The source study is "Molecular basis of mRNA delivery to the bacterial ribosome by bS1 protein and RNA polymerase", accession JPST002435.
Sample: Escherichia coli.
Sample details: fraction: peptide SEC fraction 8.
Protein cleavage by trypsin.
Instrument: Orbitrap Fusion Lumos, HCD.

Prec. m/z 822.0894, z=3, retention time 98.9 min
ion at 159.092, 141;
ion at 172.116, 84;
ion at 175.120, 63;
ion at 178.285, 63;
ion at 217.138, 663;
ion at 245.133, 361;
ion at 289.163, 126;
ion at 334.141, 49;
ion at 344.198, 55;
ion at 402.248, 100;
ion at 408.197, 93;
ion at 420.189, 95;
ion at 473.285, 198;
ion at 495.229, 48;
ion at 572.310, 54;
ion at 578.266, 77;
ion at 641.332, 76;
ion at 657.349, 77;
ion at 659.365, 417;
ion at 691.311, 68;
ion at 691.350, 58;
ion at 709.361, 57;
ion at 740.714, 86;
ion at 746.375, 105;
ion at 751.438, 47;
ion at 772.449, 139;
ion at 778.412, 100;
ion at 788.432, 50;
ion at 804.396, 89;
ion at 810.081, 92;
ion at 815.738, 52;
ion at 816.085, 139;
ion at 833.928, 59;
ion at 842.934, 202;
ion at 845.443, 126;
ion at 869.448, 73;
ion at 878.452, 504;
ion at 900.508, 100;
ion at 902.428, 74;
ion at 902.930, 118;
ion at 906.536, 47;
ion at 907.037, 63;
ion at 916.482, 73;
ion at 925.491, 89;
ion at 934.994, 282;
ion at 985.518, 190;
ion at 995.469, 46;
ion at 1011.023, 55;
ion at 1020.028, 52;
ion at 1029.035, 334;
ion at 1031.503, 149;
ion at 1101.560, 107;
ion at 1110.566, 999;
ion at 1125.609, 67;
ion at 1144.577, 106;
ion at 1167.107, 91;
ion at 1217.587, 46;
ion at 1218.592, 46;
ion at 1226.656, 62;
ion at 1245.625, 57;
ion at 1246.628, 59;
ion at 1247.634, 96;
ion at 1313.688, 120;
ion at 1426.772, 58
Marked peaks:
y3	420.19
y7	788.43
y8	925.49
y10	1125.61
y11	1226.66
y12	1313.69
y12²⁺	657.35
y13	1426.77
y14²⁺	778.41
y15²⁺	842.93
y16²⁺	878.45
y17²⁺	934.99
y18²⁺	985.52
y19²⁺	1029.04
y20²⁺	1110.57
y20³⁺	740.71
y21²⁺	1167.11
b2	245.13
b3	408.20
b4	495.23
b6	709.36
y15-H2O²⁺	833.93
y16-H2O²⁺	869.45
y19-H2O²⁺	1020.03
y20-H2O²⁺	1101.56
b5-H2O	578.27
b6-H2O	691.35
a2	217.14
precursor-H2O³⁺	816.09
First choice: MIYSTLAEELSTTVHALALHTY (99%)
Calculated mass: 2463.2356 Da
Mass error: +4.4 ppm
Cleavages seen: 15 of 21
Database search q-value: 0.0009
Protein match: DNA-binding transcriptional regulator BolA (bolA, P0ABE2)
Location: 59-80
Taxon: Escherichia coli
Peptide ends: one end was not made by the enzyme
Residues the ladder does not order: T13-V14, A16-L19, H20-Y22